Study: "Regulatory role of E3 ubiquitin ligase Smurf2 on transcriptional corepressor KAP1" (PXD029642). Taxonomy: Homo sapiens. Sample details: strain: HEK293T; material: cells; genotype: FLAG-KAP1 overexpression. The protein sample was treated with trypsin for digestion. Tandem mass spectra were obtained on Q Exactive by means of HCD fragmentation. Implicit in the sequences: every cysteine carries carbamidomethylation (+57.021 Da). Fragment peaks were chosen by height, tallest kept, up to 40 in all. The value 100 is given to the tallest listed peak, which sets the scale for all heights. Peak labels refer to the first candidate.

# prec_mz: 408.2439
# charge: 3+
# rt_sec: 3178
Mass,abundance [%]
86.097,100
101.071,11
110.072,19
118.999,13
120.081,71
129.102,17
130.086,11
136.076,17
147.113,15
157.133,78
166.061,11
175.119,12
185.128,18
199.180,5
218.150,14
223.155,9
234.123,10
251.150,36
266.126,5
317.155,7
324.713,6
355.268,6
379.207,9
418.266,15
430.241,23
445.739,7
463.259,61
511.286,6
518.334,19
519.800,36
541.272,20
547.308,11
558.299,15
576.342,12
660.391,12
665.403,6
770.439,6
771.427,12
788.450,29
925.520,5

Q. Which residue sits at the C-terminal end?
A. Lysine, written K.

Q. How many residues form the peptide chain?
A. 11 amino acid residues.

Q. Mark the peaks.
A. 86.097 [Imm-L/I], 101.071 [Imm-Q], 110.072 [Imm-H], 129.102 [y1-H2O], 130.086 [y1-NH3], 147.113 [y1], 157.133 [a2], 185.128 [b2], 218.150 [y2], 223.155 [internal LH-CO], 251.150 [internal LH], 266.126 [internal HQ], 379.207 [internal LHQ], 418.266 [y4], 463.259 [y8++], 511.286 [y9-NH3++], 519.800 [y9++], 547.308 [y5], 576.342 [y10++], 660.391 [y6], 770.439 [y7-H2O], 771.427 [y7-NH3], 788.450 [y7]

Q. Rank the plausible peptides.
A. ALLHQLESLAK
Probability correct: 99%
Next best: nothing close

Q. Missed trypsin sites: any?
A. No.

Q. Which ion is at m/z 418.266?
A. The peak at m/z 418.266 is y4: the last 4 residues (SLAK), charge 1+.

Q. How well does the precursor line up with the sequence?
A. Against the calculated m/z of 408.2433, the error is +1.4 ppm.

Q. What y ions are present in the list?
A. y1, y2, y4, y5, y6, y7, y8, y9 and y10.